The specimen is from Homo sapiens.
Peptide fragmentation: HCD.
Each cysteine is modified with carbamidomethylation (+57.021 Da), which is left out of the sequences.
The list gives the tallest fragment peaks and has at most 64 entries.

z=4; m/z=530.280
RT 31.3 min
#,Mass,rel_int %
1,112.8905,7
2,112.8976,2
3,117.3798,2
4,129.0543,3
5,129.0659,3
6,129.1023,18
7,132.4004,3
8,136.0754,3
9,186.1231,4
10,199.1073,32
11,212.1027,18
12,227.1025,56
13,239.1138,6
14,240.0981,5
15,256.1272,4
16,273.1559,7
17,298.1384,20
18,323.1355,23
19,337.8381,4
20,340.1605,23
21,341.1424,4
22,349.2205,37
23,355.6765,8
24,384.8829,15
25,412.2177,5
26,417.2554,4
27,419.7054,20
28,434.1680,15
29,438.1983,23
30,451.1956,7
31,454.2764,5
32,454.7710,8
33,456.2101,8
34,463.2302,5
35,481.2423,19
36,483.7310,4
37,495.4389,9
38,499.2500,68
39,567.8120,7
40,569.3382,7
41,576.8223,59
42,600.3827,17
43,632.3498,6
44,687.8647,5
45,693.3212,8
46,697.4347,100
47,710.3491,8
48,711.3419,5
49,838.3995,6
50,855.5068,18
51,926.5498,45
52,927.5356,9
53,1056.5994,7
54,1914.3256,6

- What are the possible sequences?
  KGSPEPNQQPEAGTPSLRPK
Posterior probability: 99%
Close rivals: nothing close

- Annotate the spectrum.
  129.0659 int AG, 129.1023 y1-18, 186.1231 b2, 199.1073 int TP, 212.1027 int PN, 227.1025 int PE, 256.1272 b3-17, 273.1559 b3, 298.1384 int PEA, 323.1355 int EPN-18, 340.1605 int PNQ, 341.1424 int EPN, 349.2205 y6^2, 355.6765 b7^2, 384.8829 y11^3, 419.7054 b8^2, 438.1983 int PEPN, 454.2764 int PSLR, 454.7710 y9-18^2, 456.2101 int PEAGT, 481.2423 b5-18, 483.7310 b9^2, 499.2500 b5, 567.8120 y11-18^2, 576.8223 y11^2, 600.3827 y5, 693.3212 b7-17, 697.4347 y6, 710.3491 b7, 711.3419 b14^2, 838.3995 b8, 855.5068 y8, 926.5498 y9

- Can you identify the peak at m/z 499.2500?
  Identity of m/z 499.2500: b5 - the first 5 residues (KGSPE), charge 1+.